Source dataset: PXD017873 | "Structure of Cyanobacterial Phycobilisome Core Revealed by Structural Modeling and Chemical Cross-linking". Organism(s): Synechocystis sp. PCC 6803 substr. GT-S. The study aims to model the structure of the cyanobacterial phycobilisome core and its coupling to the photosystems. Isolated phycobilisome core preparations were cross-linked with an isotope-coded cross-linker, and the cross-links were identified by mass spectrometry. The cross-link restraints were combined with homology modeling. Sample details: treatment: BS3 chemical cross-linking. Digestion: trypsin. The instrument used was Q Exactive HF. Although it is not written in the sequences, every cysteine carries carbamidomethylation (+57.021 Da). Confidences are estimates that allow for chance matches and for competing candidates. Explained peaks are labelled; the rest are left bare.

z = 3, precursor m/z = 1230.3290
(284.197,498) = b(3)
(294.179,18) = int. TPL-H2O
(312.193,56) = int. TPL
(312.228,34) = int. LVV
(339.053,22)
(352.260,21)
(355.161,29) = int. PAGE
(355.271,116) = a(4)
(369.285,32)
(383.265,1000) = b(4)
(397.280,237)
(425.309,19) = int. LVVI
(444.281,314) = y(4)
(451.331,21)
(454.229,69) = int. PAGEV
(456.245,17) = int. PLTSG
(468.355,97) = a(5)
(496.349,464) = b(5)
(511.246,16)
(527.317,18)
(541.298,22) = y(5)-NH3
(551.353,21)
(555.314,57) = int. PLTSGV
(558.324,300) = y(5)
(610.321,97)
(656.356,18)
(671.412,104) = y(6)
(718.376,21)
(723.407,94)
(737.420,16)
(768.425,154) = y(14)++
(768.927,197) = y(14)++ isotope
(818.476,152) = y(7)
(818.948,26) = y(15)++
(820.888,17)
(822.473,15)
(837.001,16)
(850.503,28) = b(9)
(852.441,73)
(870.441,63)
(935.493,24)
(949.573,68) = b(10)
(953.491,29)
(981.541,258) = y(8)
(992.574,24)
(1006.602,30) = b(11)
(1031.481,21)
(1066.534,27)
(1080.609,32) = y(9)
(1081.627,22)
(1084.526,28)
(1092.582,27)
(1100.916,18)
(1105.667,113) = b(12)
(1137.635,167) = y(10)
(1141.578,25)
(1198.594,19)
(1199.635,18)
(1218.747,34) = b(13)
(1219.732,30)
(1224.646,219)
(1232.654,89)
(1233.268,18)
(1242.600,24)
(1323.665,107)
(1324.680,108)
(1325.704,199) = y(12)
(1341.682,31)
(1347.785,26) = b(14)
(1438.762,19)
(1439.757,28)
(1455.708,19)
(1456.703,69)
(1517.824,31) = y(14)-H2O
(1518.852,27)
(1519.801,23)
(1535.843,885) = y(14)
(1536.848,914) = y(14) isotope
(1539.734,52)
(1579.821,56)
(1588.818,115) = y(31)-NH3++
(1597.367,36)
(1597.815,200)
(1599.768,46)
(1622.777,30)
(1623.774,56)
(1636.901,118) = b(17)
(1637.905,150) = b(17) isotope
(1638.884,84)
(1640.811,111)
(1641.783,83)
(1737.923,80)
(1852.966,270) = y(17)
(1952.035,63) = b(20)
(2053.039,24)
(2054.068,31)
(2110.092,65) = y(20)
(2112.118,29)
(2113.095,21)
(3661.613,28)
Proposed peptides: {"ALVVIPAGEVGVIETMGTVDTTPLTSGVYFLNPLSK": "99%"}
PTMs: none | Formula: C168H274N38O52S | Theoretical neutral mass: 3687.9685 Da | Precursor error: -0.9 ppm | Intensity explained: 72% | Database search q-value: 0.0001 | Protein's organism: Synechocystis sp. | Precursor neutral mass: 3687.965 Da